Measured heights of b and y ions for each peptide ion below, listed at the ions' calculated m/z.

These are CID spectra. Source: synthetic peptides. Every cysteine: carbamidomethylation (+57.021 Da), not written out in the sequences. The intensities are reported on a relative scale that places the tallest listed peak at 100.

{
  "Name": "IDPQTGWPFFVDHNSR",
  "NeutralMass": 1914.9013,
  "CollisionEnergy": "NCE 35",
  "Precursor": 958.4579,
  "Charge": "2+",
  "peaks": [[326.171, 1, "b3"], [376.194, 1, "y3"], [454.230, 1, "b4"], [511.246, 1, "y8++"], [513.253, 4, "y4"], [555.277, 1, "b5"], [559.773, 1, "y9++"], [612.299, 1, "b6"], [628.280, 3, "y5"], [681.323, 1, "y11++"], [727.348, 2, "y6"], [731.847, 2, "y12++"], [795.876, 1, "y13++"], [798.378, 8, "b7"], [844.402, 100, "y14++"], [871.402, 1, "b15++"], [874.417, 2, "y7"], [895.431, 1, "b8"], [901.916, 2, "y15++"], [1021.485, 1, "y8"], [1042.499, 1, "b9"], [1118.538, 27, "y9"], [1189.568, 1, "b10"], [1288.636, 1, "b11"], [1304.617, 2, "y10"], [1361.639, 4, "y11"], [1403.663, 1, "b12"], [1462.686, 2, "y12"], [1540.722, 1, "b13"], [1590.745, 1, "y13"], [1654.765, 1, "b14"], [1687.798, 1, "y14"], [1741.797, 1, "b15"]]
}

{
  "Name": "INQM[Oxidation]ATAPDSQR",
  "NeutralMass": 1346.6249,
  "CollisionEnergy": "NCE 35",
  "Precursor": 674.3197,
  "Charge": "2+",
  "peaks": [[228.134, 1, "b2"], [303.178, 1, "y2"], [337.167, 1, "y6++"], [356.193, 3, "b3"], [387.691, 1, "y7++"], [390.210, 16, "y3"], [423.209, 1, "y8++"], [496.727, 1, "y9++"], [503.228, 8, "b4"], [505.237, 5, "y4"], [560.756, 25, "y10++"], [574.265, 9, "b5"], [602.289, 100, "y5"], [617.778, 9, "y11++"], [673.326, 1, "y6"], [746.350, 29, "b7"], [774.374, 27, "y7"], [843.403, 1, "b8"], [845.411, 19, "y8"], [958.430, 4, "b9"], [992.447, 12, "y9"], [1045.462, 1, "b10"], [1120.505, 3, "y10"], [1173.521, 2, "b11"], [1234.548, 1, "y11"]]
}

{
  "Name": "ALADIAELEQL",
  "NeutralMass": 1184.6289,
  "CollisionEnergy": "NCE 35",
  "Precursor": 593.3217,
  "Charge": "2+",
  "peaks": [[185.128, 3, "b2"], [256.166, 2, "b3"], [260.160, 22, "y2"], [371.193, 28, "b4"], [389.203, 18, "y3"], [484.277, 64, "b5"], [502.287, 77, "y4"], [555.314, 69, "b6"], [631.330, 56, "y5"], [684.356, 100, "b7"], [702.367, 56, "y6"], [797.440, 44, "b8"], [815.451, 8, "y7"], [926.483, 79, "b9"], [930.478, 6, "y8"], [1001.515, 5, "y9"], [1054.542, 52, "b10"]]
}

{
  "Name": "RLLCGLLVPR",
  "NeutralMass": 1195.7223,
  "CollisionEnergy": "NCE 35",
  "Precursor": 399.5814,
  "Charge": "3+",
  "peaks": [[136.589, 1, "y2++"], [175.119, 3, "y1"], [186.124, 3, "y3++"], [192.142, 1, "b3++"], [242.666, 30, "y4++"], [270.192, 9, "b2"], [272.157, 27, "b4++"], [272.172, 27, "y2"], [299.208, 5, "y5++"], [300.668, 9, "b5++"], [327.719, 4, "y6++"], [357.210, 100, "b6++"], [371.240, 77, "y3"], [383.277, 7, "b3"], [407.734, 1, "y7++"], [413.752, 78, "b7++"], [463.286, 28, "b8++"], [464.276, 2, "y8++"], [484.324, 92, "y4"], [511.813, 1, "b9++"], [520.818, 1, "y9++"], [543.307, 5, "b4"], [597.408, 2, "y5"], [600.329, 34, "b5"], [654.430, 3, "y6"], [713.413, 34, "b6"], [826.497, 3, "b7"], [925.565, 1, "b8"]]
}

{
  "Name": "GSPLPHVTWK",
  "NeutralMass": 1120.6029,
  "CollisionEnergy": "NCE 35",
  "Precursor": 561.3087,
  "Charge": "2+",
  "peaks": [[242.114, 6, "b3"], [295.158, 1, "b6++"], [333.192, 12, "y2"], [355.198, 13, "b4"], [384.214, 5, "y6++"], [395.216, 1, "b8++"], [434.240, 5, "y3"], [440.756, 3, "y7++"], [452.250, 3, "b5"], [488.256, 6, "b9++"], [489.282, 100, "y8++"], [533.308, 22, "y4"], [589.309, 2, "b6"], [670.367, 4, "y5"], [688.378, 5, "b7"], [767.420, 47, "y6"], [789.425, 4, "b8"], [880.504, 8, "y7"], [975.505, 7, "b9"], [977.557, 4, "y8"]]
}

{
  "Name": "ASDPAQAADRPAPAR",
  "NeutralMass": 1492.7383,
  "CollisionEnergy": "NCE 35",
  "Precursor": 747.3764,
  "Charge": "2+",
  "peaks": [[246.156, 1, "y2"], [274.103, 1, "b3"], [343.209, 1, "y3"], [371.156, 1, "b4"], [414.246, 1, "y4"], [427.236, 1, "y8++"], [442.193, 1, "b5"], [462.754, 1, "y9++"], [492.231, 1, "b10++"], [511.299, 6, "y5"], [526.783, 1, "y10++"], [540.757, 1, "b11++"], [562.302, 1, "y11++"], [570.252, 1, "b6"], [576.276, 1, "b12++"], [610.828, 100, "y12++"], [624.802, 1, "b13++"], [641.289, 1, "b7"], [660.321, 1, "b14++"], [667.400, 13, "y6"], [668.342, 4, "y13++"], [711.858, 2, "y14++"], [712.326, 1, "b8"], [782.427, 1, "y7"], [827.353, 5, "b9"], [853.464, 1, "y8"], [924.501, 1, "y9"], [983.454, 1, "b10"], [1052.560, 1, "y10"], [1080.507, 1, "b11"], [1123.597, 1, "y11"], [1151.544, 1, "b12"], [1220.649, 1, "y12"], [1248.597, 1, "b13"], [1319.634, 1, "b14"], [1335.676, 1, "y13"]]
}

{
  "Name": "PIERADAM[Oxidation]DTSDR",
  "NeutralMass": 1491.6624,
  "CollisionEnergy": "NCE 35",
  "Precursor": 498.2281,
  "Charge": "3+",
  "peaks": [[175.119, 7, "y1"], [189.093, 1, "y3++"], [211.144, 9, "b2"], [239.616, 1, "y4++"], [248.648, 2, "b4++"], [284.166, 1, "b5++"], [290.146, 1, "y2"], [297.130, 1, "y5++"], [340.187, 1, "b3"], [341.680, 19, "b6++"], [370.648, 5, "y6++"], [377.178, 19, "y3"], [377.198, 19, "b7++"], [406.166, 3, "y7++"], [450.716, 21, "b8++"], [478.226, 23, "y4"], [508.229, 11, "b9++"], [558.753, 9, "b10++"], [567.325, 1, "b5"], [577.249, 8, "y10++"], [593.253, 27, "y5"], [602.269, 1, "b11++"], [641.770, 100, "y11++"], [659.783, 14, "b12++"], [682.352, 7, "b6"], [698.312, 36, "y12++"], [740.288, 2, "y6"], [753.389, 10, "b7"], [811.325, 7, "y7"], [900.424, 2, "b8"], [926.352, 1, "y8"], [997.389, 1, "y9"], [1015.451, 1, "b9"], [1116.499, 1, "b10"], [1203.531, 1, "b11"]]
}

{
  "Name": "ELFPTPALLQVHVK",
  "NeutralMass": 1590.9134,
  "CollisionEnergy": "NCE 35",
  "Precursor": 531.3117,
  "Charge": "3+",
  "peaks": [[243.134, 1, "b2"], [246.181, 1, "y2"], [305.687, 1, "y5++"], [362.229, 1, "y6++"], [383.240, 1, "y3"], [390.202, 1, "b3"], [418.771, 1, "y7++"], [454.290, 1, "y8++"], [482.309, 1, "y4"], [487.255, 1, "b4"], [502.816, 3, "y9++"], [553.340, 2, "y10++"], [588.303, 1, "b5"], [601.866, 100, "y11++"], [610.367, 1, "y5"], [673.877, 1, "b12++"], [675.401, 13, "y12++"], [685.356, 1, "b6"], [723.411, 1, "b13++"], [723.451, 1, "y6"], [731.943, 1, "y13++"], [756.393, 1, "b7"], [836.535, 1, "y7"], [869.477, 1, "b8"], [907.572, 1, "y8"], [1004.625, 1, "y9"], [1105.673, 1, "y10"]]
}

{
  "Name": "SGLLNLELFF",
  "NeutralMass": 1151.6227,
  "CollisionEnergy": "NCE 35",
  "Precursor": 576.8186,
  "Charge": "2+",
  "peaks": [[166.086, 33, "y1"], [258.145, 3, "b3"], [313.155, 71, "y2"], [371.229, 2, "b4"], [426.239, 9, "y3"], [485.272, 65, "b5"], [555.281, 78, "y4"], [668.365, 7, "y5"], [727.398, 12, "b7"], [782.408, 19, "y6"], [840.483, 67, "b8"], [895.492, 1, "y7"], [987.551, 100, "b9"], [1008.576, 1, "y8"], [1065.598, 2, "y9"]]
}

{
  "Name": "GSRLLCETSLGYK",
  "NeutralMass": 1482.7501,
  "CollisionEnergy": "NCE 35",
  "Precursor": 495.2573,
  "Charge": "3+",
  "peaks": [[145.061, 1, "b2"], [147.113, 4, "y1"], [151.085, 1, "b3++"], [184.102, 1, "y3++"], [207.627, 1, "b4++"], [240.644, 1, "y4++"], [264.169, 26, "b5++"], [284.160, 5, "y5++"], [301.162, 4, "b3"], [310.176, 7, "y2"], [334.684, 28, "y6++"], [344.184, 100, "b6++"], [367.198, 55, "y3"], [399.206, 19, "y7++"], [408.705, 85, "b7++"], [414.246, 15, "b4"], [459.229, 84, "b8++"], [479.221, 66, "y8++"], [480.282, 63, "y4"], [502.745, 11, "b9++"], [527.330, 62, "b5"], [535.763, 11, "y9++"], [559.287, 23, "b10++"], [567.314, 75, "y5"], [587.798, 8, "b11++"], [592.305, 4, "y10++"], [668.361, 96, "y6"], [669.330, 52, "b12++"], [670.356, 28, "y11++"], [687.361, 23, "b6"], [797.404, 75, "y7"], [816.403, 14, "b7"], [917.451, 2, "b8"], [957.435, 16, "y8"], [1004.483, 2, "b9"], [1070.519, 1, "y9"], [1117.567, 1, "b10"], [1174.589, 1, "b11"]]
}

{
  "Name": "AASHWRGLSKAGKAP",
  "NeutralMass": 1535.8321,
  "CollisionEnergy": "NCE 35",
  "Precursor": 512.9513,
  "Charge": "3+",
  "peaks": [[184.090, 1, "b4++"], [187.108, 6, "y2"], [222.134, 1, "y5++"], [230.114, 2, "b3"], [277.130, 1, "b5++"], [286.182, 1, "y6++"], [315.203, 2, "y3"], [355.180, 5, "b6++"], [367.172, 3, "b4"], [372.224, 4, "y4"], [383.691, 4, "b7++"], [386.240, 2, "y8++"], [414.751, 2, "y9++"], [440.233, 10, "b8++"], [443.261, 9, "y5"], [483.749, 13, "b9++"], [492.801, 10, "y10++"], [547.796, 9, "b10++"], [553.252, 1, "b5"], [571.356, 2, "y6"], [583.315, 4, "b11++"], [585.841, 22, "y11++"], [611.826, 6, "b12++"], [654.370, 11, "y12++"], [658.388, 4, "y7"], [675.873, 60, "b13++"], [697.886, 20, "y13++"], [709.353, 2, "b6"], [711.392, 100, "b14++"], [733.405, 3, "y14++"], [771.472, 1, "y8"], [828.494, 1, "y9"], [879.458, 7, "b8"], [966.490, 1, "b9"], [984.595, 1, "y10"], [1094.585, 1, "b10"], [1165.623, 1, "b11"], [1222.644, 1, "b12"]]
}

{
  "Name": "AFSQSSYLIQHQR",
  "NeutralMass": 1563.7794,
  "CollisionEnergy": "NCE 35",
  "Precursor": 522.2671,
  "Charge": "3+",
  "peaks": [[175.119, 1, "y1"], [219.113, 7, "b2"], [284.651, 1, "y4++"], [303.178, 1, "y2"], [306.145, 1, "b3"], [341.193, 1, "y5++"], [397.735, 1, "y6++"], [434.203, 1, "b4"], [440.236, 1, "y3"], [479.267, 1, "y7++"], [521.235, 1, "b5"], [522.783, 1, "y8++"], [566.299, 10, "y9++"], [568.295, 1, "y4"], [608.267, 1, "b6"], [630.328, 4, "y10++"], [673.844, 100, "y11++"], [681.379, 1, "y5"], [771.331, 1, "b7"], [794.463, 1, "y6"], [884.415, 1, "b8"], [957.526, 1, "y7"], [997.499, 1, "b9"], [1044.558, 1, "y8"], [1125.557, 1, "b10"], [1131.591, 1, "y9"]]
}